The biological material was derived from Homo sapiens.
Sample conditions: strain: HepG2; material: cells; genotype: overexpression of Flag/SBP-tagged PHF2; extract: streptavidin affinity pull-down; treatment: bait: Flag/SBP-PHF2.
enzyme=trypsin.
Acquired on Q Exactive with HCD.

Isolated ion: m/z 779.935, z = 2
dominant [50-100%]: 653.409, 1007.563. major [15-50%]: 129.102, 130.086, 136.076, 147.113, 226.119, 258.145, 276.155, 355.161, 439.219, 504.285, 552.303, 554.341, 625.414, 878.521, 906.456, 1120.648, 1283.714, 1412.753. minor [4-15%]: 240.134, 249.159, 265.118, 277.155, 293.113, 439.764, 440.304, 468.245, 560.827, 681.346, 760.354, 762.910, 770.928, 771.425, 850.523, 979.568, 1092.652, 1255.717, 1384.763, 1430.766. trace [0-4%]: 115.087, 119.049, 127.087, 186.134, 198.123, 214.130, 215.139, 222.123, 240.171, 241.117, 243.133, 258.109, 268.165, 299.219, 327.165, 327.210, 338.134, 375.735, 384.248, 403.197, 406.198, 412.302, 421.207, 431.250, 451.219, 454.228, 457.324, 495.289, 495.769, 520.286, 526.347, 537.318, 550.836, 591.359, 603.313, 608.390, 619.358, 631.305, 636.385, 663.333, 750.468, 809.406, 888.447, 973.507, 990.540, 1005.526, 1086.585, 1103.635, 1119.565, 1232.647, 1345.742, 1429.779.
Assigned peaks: 147.113 = y(1), 276.155 = y(2), 439.219 = y(3), 552.303 = y(4), 681.346 = y(5), 809.406 = y(6), 906.456 = y(7), 1005.526 = y(8), 1119.565 = y(9), 1232.647 = y(10), 1345.742 = y(11), 214.130 = b(1), 327.210 = b(2), 554.341 = b(4), 653.409 = b(5), 750.468 = b(6), 375.735 = b(6) 2+, 878.521 = b(7), 439.764 = b(7) 2+, 1007.563 = b(8), 504.285 = b(8) 2+, 1120.648 = b(9), 560.827 = b(9) 2+, 1283.714 = b(10), 1412.753 = b(11), 129.102 = y(1)-H2O, 130.086 = y(1)-NH3, 258.145 = y(2)-H2O, 421.207 = y(3)-H2O, 663.333 = y(5)-H2O, 888.447 = y(7)-H2O, 537.318 = b(4)-NH3, 636.385 = b(5)-NH3, 431.250 = b(7)-NH3 2+, 990.540 = b(8)-NH3, 495.769 = b(8)-NH3 2+, 186.134 = a(1), 299.219 = a(2), 412.302 = a(3), 526.347 = a(4), 625.414 = a(5), 850.523 = a(7), 979.568 = a(8), 1092.652 = a(9), 1255.717 = a(10), 1384.763 = a(11), 770.928 = p-H2O 2+, 771.425 = p-NH3 2+, 198.123 = int PQ-CO, 215.139 = int EL-CO, 226.119 = int PQ, 243.133 = int EL, 249.159 = int LY-CO, 258.109 = int QE, 265.118 = int YE-CO, 277.155 = int LY, 293.113 = int YE, 355.161 = int PQE, 406.198 = int ELY, 454.228 = int VPQE, 468.245 = int PQEL, 631.305 = int PQELY, 760.354 = int PQELYE, 136.076 = Y immonium
Best hit: [Carbamidomethyl]-RILNVPQELYEK (confidence 0.75)
Measured neutral mass: 1557.855 Da